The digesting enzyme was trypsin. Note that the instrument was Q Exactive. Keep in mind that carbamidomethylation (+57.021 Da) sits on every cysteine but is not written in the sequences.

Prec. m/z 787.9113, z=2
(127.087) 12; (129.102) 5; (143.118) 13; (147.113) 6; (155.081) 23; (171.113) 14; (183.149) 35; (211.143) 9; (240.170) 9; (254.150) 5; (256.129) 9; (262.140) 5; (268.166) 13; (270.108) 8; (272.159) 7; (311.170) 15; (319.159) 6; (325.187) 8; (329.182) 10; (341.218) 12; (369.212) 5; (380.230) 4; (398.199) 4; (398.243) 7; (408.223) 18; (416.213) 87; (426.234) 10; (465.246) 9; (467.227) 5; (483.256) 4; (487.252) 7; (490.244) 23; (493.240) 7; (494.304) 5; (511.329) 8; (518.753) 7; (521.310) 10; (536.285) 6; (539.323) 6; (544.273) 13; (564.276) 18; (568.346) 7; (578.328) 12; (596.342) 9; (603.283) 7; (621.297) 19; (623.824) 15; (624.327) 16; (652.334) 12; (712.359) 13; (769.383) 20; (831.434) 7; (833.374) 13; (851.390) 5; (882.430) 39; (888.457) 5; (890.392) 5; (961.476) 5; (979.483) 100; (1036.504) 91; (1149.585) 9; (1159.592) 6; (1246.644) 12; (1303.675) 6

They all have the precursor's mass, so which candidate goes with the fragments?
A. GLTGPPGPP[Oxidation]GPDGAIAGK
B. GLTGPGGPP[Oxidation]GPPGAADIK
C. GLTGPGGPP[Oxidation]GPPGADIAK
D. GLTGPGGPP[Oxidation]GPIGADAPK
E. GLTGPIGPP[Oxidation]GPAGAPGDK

The answer is GLTGPIGPP[Oxidation]GPAGAPGDK, option E. For the b and y ions, the match counts are 10 for A, 11 for B, 11 for C, 11 for D and 25 for E.

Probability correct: 0.90
Annotation:
979.48 → y11
1036.50 → y12
416.21 → y4
882.43 → y10
183.15 → internal PI-CO
490.24 → y11^2
155.08 → internal GP
769.38 → y9
408.22 → b5-H2O
624.33 → y14^2 M+1
311.17 → b4-H2O
623.82 → y14^2
171.11 → b2
143.12 → a2
712.36 → y8
268.17 → internal GPI
544.27 → y6
578.33 → b7-H2O
127.09 → internal GP-CO
1246.64 → y14
652.33 → y15^2
426.23 → b5
521.31 → b6-H2O
329.18 → b4
256.13 → internal TGP
596.34 → b7
1149.59 → y13
211.14 → internal PI
325.19 → internal GPIG
270.11 → internal PGD
487.25 → y5
518.75 → y12^2
568.35 → a7
272.16 → b3
493.24 → internal PP[Oxidation]GPAG
1303.68 → y15
539.32 → b6
319.16 → y3
1159.59 → b14
147.11 → y1
961.48 → y11-H2O
467.23 → internal P[Oxidation]GPAGA
254.15 → b3-H2O
262.14 → y2
129.10 → y1-H2O
369.21 → internal LTGP
398.20 → y4-H2O